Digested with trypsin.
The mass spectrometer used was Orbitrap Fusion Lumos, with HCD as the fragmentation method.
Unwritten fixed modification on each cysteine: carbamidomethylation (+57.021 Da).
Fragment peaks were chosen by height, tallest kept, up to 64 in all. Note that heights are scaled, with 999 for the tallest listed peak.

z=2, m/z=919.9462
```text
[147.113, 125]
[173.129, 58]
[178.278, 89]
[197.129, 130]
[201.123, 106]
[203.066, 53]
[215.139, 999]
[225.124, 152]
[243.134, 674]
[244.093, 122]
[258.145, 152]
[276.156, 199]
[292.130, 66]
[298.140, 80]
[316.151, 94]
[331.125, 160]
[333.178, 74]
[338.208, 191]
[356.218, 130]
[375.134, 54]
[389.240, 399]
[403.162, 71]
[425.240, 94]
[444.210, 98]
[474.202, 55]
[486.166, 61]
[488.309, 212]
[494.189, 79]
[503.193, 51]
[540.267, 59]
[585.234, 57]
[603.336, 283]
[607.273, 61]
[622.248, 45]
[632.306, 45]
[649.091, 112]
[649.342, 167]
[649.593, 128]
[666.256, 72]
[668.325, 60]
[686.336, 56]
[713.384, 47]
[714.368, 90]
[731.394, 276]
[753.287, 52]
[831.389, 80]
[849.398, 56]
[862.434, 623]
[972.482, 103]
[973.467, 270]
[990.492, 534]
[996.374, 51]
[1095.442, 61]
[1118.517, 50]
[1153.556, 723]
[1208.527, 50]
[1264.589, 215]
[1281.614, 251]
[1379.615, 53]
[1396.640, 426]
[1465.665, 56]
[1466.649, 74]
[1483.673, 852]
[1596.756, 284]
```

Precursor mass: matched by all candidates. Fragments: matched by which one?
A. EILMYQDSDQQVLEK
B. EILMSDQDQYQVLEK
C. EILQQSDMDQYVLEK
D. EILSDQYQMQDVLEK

EILSDQYQMQDVLEK, listed as D.

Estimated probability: 0.99
Ions assigned:
y1	147.11
int LS-CO	173.13
int LS	201.12
int SD	203.07
a2	215.14
b2-H2O	225.12
b2	243.13
int DQ	244.09
y2-H2O	258.15
y2	276.16
int QY	292.13
int LSD-H2O	298.14
int LSD	316.15
int SDQ	331.13
b3-H2O	338.21
b3	356.22
int MQD	375.13
y3	389.24
b4-H2O	425.24
int LSDQ	444.21
int MQDV	474.20
y4	488.31
int SDQY	494.19
int QMQD	503.19
b5-H2O	540.27
y5	603.34
y10-H2O^2+	632.31
b6-H2O	668.33
b6	686.34
y6-H2O	713.38
y6-NH3	714.37
y6	731.39
b7-H2O	831.39
b7	849.40
y7	862.43
y8-H2O	972.48
y8-NH3	973.47
y8	990.49
y9	1153.56
y10-NH3	1264.59
y10	1281.61
y11-NH3	1379.62
y11	1396.64
y12-H2O	1465.67
y12-NH3	1466.65
y12	1483.67
y13	1596.76